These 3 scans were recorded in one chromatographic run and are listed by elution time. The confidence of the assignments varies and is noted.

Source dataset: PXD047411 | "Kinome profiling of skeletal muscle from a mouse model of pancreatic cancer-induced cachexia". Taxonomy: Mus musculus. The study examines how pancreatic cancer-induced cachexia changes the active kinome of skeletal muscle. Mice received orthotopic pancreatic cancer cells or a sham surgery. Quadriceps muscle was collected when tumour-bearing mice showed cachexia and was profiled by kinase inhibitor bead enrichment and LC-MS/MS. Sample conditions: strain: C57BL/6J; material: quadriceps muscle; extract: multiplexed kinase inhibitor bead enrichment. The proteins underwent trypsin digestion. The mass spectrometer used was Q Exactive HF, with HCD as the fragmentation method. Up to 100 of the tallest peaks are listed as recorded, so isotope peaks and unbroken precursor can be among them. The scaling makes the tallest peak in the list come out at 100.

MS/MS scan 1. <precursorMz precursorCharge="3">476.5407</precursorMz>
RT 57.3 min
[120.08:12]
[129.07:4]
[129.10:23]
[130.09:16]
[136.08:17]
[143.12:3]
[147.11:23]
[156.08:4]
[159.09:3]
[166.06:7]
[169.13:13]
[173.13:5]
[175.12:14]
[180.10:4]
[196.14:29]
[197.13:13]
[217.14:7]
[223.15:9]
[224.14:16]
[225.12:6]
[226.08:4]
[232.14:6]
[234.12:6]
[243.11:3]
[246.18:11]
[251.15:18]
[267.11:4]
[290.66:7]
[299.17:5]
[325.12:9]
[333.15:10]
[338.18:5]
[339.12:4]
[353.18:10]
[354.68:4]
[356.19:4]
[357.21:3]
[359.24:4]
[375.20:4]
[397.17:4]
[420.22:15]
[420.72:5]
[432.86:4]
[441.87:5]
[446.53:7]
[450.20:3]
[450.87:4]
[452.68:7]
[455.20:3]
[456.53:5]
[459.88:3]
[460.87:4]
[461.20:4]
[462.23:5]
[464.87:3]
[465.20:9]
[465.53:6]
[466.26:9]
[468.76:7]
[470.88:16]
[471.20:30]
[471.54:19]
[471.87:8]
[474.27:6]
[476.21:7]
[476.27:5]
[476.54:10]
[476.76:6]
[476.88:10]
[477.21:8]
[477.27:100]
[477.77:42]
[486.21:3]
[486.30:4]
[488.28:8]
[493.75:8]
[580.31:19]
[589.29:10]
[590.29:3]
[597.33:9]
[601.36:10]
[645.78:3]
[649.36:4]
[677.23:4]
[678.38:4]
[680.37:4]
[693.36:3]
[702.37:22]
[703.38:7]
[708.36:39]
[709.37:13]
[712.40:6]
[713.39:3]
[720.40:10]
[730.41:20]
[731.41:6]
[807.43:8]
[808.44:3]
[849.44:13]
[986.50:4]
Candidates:
1) HFQPEVQWYR plus a calcium ion in place of two protons (+37.947 Da), site not determined, 40%
Neutral mass: 1426.600 Da
Peaks accounted for: immonium Y at 136.08, y1 at 175.12, immonium F at 120.08, precursor(3+) at 476.54, precursor(3+) M+1 at 476.88, precursor(3+) M+2 at 477.21, b7(2+) at 452.68, y2 at 338.18, b5(2+) at 339.12, b5 at 677.23, immonium W at 159.09, y9(2+) at 645.78

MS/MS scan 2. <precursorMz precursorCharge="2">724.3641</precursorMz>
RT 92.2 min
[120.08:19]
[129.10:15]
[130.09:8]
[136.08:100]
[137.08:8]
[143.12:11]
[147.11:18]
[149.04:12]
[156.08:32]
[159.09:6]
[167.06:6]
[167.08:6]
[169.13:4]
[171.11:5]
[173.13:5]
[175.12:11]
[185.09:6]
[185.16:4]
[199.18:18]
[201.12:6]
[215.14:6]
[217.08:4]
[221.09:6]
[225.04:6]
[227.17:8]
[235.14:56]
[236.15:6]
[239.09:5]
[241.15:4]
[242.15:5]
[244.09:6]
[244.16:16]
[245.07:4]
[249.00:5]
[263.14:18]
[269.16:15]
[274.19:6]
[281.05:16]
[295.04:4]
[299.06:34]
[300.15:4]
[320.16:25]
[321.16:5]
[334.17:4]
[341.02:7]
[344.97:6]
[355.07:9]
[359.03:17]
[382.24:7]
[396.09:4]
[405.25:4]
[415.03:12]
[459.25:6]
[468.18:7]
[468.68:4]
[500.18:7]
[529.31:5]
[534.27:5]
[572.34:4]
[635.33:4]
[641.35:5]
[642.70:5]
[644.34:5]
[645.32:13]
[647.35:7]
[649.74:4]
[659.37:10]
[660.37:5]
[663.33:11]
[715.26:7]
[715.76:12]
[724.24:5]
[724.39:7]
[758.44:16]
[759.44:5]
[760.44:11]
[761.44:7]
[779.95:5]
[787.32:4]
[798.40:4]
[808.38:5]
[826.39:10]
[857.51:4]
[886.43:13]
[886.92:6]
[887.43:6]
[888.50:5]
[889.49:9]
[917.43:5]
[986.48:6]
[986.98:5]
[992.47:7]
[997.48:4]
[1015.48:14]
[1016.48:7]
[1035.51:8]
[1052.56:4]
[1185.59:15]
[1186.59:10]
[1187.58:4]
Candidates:
1) VYGIENQDFLLH, 99%
Source protein: Ryanodine receptor 1 (Ryr1, E9PZQ0) | Species: Mus musculus | Neutral mass: 1446.714 Da
Peaks accounted for: immonium Y at 136.08, a2 at 235.14, y1 at 156.08, b3 at 320.16, immonium F at 120.08, b2 at 263.14, y2 at 269.16, y10 at 1185.59, y8 at 1015.48, y7 at 886.43, y10 M+1 at 1186.59, immonium Y M+1 at 137.08, y8 M+1 at 1016.48, y3 at 382.24, a2 M+1 at 236.15, y7 M+1 at 887.43, b3 M+1 at 321.16, y4 at 529.31, y5 at 644.34, internal YGI at 334.17, y8-H2O at 997.48, internal GIE at 300.15

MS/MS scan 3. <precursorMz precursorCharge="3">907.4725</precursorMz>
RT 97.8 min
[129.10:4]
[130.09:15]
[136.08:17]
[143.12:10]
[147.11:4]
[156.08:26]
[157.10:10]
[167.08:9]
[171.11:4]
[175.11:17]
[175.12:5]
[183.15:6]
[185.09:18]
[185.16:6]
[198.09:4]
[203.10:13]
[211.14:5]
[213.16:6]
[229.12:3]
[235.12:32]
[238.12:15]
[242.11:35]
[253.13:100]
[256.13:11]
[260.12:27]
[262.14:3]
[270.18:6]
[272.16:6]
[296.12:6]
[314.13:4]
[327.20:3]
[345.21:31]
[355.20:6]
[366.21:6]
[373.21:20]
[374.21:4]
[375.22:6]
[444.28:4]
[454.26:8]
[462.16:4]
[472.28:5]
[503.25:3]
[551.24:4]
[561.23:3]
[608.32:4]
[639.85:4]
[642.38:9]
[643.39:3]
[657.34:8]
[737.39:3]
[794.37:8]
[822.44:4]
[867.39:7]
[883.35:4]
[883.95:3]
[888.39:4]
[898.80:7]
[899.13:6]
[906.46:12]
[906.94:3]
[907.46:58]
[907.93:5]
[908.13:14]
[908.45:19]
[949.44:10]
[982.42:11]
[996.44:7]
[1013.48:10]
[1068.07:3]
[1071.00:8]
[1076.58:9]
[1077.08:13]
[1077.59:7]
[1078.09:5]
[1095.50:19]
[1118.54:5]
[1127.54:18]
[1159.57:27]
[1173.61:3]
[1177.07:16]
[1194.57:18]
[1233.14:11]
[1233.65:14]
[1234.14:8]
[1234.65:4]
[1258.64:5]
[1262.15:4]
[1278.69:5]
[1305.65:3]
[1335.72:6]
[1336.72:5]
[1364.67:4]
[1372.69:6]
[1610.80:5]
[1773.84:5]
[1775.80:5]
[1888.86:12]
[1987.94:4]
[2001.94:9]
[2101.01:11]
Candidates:
1) PSAPSEPVQLLEHGPPLEEAPAVLDK, 90%
Source protein: Striated muscle-specific serine/threonine-protein kinase (Speg, Q62407) | Species: Mus musculus | Neutral mass: 2719.396 Da
Peaks accounted for: b2 at 185.09, y1-NH3 at 130.09, b3-H2O at 238.12, y20(2+) M+1 at 1077.08, b3 at 256.13, y23(2+) at 1233.14, a2 at 157.10, y20(2+) at 1076.58, y6 at 642.38, b2-H2O at 167.08, y20(2+) M+2 at 1077.59, y13 at 1335.72, y3 at 375.22, y12 at 1278.69, y20(2+) M+3 at 1078.09, y13 M+1 at 1336.72, y12(2+) at 639.85, y1-H2O at 129.10, y23(3+) at 822.44, y1 at 147.11, b6-H2O at 551.24, y2 at 262.14, b23(2+) at 1173.61, y6 M+1 at 643.39, y20-NH3(2+) at 1068.07